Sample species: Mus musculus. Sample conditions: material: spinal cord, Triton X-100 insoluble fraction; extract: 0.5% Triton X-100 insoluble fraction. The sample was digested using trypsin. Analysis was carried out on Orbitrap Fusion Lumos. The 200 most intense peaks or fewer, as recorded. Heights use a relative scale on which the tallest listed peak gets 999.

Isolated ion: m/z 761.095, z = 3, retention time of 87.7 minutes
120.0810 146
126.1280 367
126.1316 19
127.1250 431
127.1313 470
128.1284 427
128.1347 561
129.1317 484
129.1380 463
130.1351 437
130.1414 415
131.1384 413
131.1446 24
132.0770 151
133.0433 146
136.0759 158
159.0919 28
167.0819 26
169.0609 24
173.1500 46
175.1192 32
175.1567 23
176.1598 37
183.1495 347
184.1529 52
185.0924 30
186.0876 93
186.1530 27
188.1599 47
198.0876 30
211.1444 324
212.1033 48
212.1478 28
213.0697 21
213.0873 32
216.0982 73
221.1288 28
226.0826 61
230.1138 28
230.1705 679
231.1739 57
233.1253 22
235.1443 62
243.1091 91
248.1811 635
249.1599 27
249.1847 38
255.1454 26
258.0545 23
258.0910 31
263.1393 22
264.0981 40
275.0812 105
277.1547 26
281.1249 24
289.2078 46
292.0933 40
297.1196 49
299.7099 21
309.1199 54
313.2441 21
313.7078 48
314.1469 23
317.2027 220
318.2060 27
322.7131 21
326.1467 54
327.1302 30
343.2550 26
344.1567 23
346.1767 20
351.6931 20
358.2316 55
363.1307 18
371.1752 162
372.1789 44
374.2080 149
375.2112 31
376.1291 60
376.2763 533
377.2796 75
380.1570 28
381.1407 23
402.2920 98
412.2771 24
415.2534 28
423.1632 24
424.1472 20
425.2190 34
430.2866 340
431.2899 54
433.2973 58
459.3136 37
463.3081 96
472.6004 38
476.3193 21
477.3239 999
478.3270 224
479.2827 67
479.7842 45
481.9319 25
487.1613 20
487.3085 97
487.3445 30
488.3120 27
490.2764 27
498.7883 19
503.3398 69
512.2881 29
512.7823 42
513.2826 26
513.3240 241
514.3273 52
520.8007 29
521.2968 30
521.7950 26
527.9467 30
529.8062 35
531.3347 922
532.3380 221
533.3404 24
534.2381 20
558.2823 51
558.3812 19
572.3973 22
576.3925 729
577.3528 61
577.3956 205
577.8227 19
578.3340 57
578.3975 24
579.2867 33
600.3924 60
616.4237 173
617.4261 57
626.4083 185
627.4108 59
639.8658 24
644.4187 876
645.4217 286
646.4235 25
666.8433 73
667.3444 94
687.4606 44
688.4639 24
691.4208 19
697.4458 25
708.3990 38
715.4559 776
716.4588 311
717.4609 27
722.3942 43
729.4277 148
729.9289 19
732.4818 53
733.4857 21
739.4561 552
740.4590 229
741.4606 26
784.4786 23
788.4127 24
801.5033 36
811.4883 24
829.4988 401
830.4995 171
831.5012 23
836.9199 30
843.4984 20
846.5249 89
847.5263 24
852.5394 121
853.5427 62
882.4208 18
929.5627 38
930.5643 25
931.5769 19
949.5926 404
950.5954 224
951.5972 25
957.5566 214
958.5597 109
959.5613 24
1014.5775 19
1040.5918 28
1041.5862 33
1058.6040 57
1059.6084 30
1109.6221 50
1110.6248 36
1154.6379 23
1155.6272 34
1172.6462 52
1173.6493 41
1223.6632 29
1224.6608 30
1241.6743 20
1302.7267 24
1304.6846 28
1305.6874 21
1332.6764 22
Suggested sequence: (+229.16)-SITIANQTNC(+57.02)PLYVTK(+229.16) - 99%
Intensity explained: 82%
Cleavages seen: 15 of 15
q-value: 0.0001
Source protein: Dihydropyrimidinase-related protein 2 (Dpysl2, O08553)
Position in protein: 239-254
Species: Mus musculus
Observed mass: 2280.263 Da
Residues whose order the peaks leave open: none
Identified fragments:
- 126.1280: reporter
- 126.1316: reporter
- 127.1250: reporter
- 127.1313: reporter
- 128.1284: reporter
- 128.1347: reporter
- 129.1317: reporter
- 129.1380: reporter
- 130.1351: reporter
- 130.1414: reporter
- 131.1384: reporter
- 131.1446: reporter
- 133.0433: immonium C(cam)
- 136.0759: immonium Y
- 183.1495: int. PL-28
- 184.1529: int. PL-28 iso1
- 186.0876: int. AN
- 198.0876: int. TN-18
- 211.1444: int. PL
- 212.1033: int. QT-18
- 212.1478: int. PL iso1
- 216.0982: int. TN
- 230.1138: int. QT
- 230.1705: tag ion
- 231.1739: tag ion iso1
- 235.1443: int. YV-28
- 243.1091: int. NQ
- 249.1599: int. LY-28
- 258.0910: int. C(+57.02)P
- 263.1393: int. YV
- 275.0812: int. NC(+57.02)
- 277.1547: int. LY
- 289.2078: a1
- 314.1469: int. ANQ
- 317.2027: b1
- 318.2060: b1 iso1
- 326.1467: int. NQT-18
- 344.1567: int. NQT
- 371.1752: int. C(+57.02)PL
- 372.1789: int. C(+57.02)PL iso1
- 374.2080: int. PLY
- 375.2112: int. PLY iso1
- 376.1291: int. TNC(+57.02)
- 376.2763: y1
- 377.2796: y1 iso1
- 402.2920: a2
- 412.2771: b2-18
- 430.2866: b2
- 431.2899: b2 iso1
- 459.3136: y2-18
- 477.3239: y2
- 478.3270: y2 iso1
- 503.3398: a3
- 513.3240: b3-18
- 514.3273: b3-18 iso1
- 531.3347: b3
- 532.3380: b3 iso1
- 533.3404: b3 iso2
- 534.2381: int. C(+57.02)PLY
- 558.3812: y3-18
- 576.3925: y3
- 577.3956: y3 iso1
- 578.3975: y3 iso2
- 616.4237: a4
- 617.4261: a4 iso1
- 626.4083: b4-18
- 627.4108: b4-18 iso1
- 644.4187: b4
- 645.4217: b4 iso1
- 646.4235: b4 iso2
- 687.4606: a5
- 688.4639: a5 iso1
- 697.4458: b5-18
- 715.4559: b5
- 716.4588: b5 iso1
- 717.4609: b5 iso2
- 739.4561: y4
- 740.4590: y4 iso1
- 741.4606: y4 iso2
- 801.5033: a6
- 811.4883: b6-18
- 829.4988: b6
- 830.4995: b6 iso1
- 831.5012: b6 iso2
- 852.5394: y5
- 853.5427: y5 iso1
- 929.5627: a7
- 930.5643: a7 iso1
- 949.5926: y6
- 950.5954: y6 iso1
- 951.5972: y6 iso2
- 957.5566: b7
- 958.5597: b7 iso1
- 959.5613: b7 iso2
- 1040.5918: b8-18
- 1041.5862: b8-17
- 1058.6040: b8
- 1059.6084: b8 iso1
- 1109.6221: y7
- 1110.6248: y7 iso1
- 1154.6379: b9-18
- 1155.6272: b9-17
- 1172.6462: b9
- 1173.6493: b9 iso1
- 1223.6632: y8
- 1224.6608: y8 iso1
- 1304.6846: a10
- 1305.6874: a10 iso1
- 1332.6764: b10